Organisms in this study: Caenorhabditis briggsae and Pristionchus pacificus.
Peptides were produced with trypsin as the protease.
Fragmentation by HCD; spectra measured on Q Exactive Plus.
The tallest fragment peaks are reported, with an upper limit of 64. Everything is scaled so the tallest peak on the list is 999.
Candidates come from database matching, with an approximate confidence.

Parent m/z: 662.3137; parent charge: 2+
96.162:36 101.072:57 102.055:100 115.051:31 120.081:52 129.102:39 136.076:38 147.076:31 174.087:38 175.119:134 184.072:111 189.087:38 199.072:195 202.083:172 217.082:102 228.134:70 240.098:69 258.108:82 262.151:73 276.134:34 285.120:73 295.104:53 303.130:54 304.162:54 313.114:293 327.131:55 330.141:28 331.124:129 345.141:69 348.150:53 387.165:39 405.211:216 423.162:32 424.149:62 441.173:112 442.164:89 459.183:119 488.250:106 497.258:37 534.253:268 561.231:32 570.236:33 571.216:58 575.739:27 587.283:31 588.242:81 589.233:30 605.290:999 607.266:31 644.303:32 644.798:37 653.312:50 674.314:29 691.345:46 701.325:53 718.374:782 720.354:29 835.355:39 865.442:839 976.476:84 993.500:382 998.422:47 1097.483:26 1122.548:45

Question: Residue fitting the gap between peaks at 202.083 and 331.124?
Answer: The interval measures 129.041 and matches glutamate (E), residue mass 129.043.

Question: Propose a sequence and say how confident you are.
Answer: GGSEQFIAETER - secure, 99%

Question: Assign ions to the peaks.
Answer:
imm Q	101.072
imm E	102.055
b2	115.051
imm F	120.081
a3	174.087
y1	175.119
b3-H2O	184.072
int(SE-CO)	189.087
int(SE-H2O)	199.072
b3	202.083
int(SE)	217.082
int(EQ-H2O)	240.098
int(EQ)	258.108
int(QF)	276.134
a4	303.130
y2	304.162
b4-H2O	313.114
int(SEQ-H2O)	327.131
b4	331.124
int(SEQ)	345.141
y3	405.211
b5-H2O	441.173
b5	459.183
y8-H2O^2+	488.250
y8^2+	497.258
y4	534.253
y5-H2O	587.283
b6-H2O	588.242
y5	605.290
parent-H2O^2+	653.312
b7-H2O	701.325
y6	718.374
y7	865.442
y8-NH3	976.476
y8	993.500
y9	1122.548

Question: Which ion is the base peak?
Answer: Peak at m/z 605.290, assigned y5: the last 5 residues (AETER), charge 1+.

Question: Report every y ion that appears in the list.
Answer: y1, y2, y3, y4, y5, y6, y7, y8 and y9.

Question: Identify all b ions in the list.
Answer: b2, b3, b4 and b5.

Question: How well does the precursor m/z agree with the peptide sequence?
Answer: The m/z calculates to 662.3124, so the error is +2.0 ppm.